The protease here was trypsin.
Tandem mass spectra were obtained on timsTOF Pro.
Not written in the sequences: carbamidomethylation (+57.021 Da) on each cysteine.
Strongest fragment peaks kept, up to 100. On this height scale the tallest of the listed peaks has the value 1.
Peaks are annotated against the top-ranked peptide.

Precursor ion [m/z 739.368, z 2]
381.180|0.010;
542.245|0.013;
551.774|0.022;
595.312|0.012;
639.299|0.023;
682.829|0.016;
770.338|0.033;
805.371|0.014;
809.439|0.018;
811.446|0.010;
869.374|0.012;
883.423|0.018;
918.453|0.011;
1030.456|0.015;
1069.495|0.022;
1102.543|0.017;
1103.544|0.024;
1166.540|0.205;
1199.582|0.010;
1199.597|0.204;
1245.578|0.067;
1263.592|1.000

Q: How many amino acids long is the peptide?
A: The peptide is 13 residues long.

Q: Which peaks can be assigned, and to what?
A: y3 at 381.18; int(PSLED) at 542.25; int(PPSLED) at 639.30; y12(2+) at 682.83; y7-CH4SO at 805.37; y7 at 869.37; y9 at 1069.50; y10-CH4SO at 1102.54; y10 at 1166.54; y11-CH4SO at 1199.60; y11-H2O at 1245.58; y11 at 1263.59

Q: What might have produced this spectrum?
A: ITPPSLEDMLM(+15.99)SK
Estimated probability: 90%
Alternatives: ITPPSLEDM(+15.99)LMSK, probability 5%

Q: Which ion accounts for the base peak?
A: Ion y11 is the peak at m/z 1263.592: the last 11 residues (PPSLEDMLMSK), charge 1+.

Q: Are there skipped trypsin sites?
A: Missed cleavages: none.